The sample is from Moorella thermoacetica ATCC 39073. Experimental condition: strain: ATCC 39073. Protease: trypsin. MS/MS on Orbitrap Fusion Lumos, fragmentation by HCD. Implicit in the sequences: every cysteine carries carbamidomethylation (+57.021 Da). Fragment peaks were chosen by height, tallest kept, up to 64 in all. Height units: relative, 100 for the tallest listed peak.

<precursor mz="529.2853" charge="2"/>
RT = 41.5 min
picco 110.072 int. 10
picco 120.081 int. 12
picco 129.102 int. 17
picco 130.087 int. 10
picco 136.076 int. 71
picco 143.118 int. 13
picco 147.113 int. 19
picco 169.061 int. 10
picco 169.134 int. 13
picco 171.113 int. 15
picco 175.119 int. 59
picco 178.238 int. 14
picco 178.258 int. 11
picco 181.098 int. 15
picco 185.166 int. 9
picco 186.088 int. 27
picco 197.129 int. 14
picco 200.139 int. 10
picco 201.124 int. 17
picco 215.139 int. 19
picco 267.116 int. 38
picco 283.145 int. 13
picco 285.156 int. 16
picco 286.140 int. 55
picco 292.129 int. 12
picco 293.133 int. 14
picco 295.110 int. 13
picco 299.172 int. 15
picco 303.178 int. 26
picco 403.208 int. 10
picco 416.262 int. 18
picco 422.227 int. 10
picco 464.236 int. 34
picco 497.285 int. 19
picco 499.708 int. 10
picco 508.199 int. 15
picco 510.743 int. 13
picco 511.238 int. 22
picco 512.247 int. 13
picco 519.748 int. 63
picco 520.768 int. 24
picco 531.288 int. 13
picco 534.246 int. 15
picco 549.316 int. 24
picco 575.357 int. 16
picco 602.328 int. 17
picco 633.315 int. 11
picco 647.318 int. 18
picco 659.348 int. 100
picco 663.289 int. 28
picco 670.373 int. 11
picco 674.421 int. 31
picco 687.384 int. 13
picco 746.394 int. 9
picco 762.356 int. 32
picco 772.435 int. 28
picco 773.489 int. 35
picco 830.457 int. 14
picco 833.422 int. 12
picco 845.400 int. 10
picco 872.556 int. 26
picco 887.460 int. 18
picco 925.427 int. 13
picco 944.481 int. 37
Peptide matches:
#1 LGDLGADIQR, near certain
Modified residues: none | Elemental formula: C44H76N14O16 | Theoretical neutral mass: 1056.5564 Da | Error: -0.3 ppm | Matched intensity: 31% | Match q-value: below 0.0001 | Measured neutral mass: 1056.556 Da | Order not fixed by the main ion series: none
Ion assignments: a2 143.12, b2 171.11, y1 175.12, b3 286.14, y2 303.18, y3 416.26, p-17^2 520.77, y4 531.29, y5 602.33, y6 659.35, y7 772.44, y8 887.46, y9 944.48